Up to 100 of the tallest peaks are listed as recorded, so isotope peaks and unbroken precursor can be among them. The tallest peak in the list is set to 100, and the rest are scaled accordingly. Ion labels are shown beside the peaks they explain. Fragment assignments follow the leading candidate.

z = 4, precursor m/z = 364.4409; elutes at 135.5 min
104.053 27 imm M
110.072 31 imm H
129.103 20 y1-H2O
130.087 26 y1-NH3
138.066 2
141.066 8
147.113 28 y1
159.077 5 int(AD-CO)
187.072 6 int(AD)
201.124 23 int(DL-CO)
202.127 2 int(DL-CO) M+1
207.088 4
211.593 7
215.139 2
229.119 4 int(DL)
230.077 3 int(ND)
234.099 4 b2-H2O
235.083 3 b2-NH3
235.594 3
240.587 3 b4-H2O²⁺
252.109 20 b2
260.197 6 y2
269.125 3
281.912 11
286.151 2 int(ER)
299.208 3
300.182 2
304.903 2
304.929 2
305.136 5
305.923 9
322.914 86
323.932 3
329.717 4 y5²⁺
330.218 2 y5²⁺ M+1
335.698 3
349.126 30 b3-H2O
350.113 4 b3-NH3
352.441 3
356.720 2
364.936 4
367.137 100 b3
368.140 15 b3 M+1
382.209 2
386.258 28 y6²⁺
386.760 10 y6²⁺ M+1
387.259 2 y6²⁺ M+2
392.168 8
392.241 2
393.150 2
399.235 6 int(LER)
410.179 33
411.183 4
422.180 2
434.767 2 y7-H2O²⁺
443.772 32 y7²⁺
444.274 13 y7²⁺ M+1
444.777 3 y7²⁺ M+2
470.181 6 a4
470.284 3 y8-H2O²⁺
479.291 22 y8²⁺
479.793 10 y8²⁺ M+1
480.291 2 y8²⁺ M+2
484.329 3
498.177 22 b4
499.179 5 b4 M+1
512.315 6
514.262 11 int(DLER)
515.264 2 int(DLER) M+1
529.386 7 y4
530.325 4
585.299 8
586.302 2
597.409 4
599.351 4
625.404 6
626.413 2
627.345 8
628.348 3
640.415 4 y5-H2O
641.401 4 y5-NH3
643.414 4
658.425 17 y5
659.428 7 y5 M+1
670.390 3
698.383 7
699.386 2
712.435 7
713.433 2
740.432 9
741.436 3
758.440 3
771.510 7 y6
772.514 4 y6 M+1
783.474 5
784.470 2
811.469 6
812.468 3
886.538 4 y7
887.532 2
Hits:
1. HNDMADLERLLK 0.99
PTMs: none | Chemical formula: C61H103N19O20S | Protein: Serine palmitoyltransferase 1 (SPTLC1, O15269) | Species: Homo sapiens | Observed mass: 1453.734 Da | Stretches of unproven order: H1-N2, R9-L10

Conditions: The sample originates from Homo sapiens. Sample conditions: material: colorectal tissue, microdissected cells (FFPE); clinical group: adenoma. Protein cleavage by trypsin. Fragmentation type: HCD.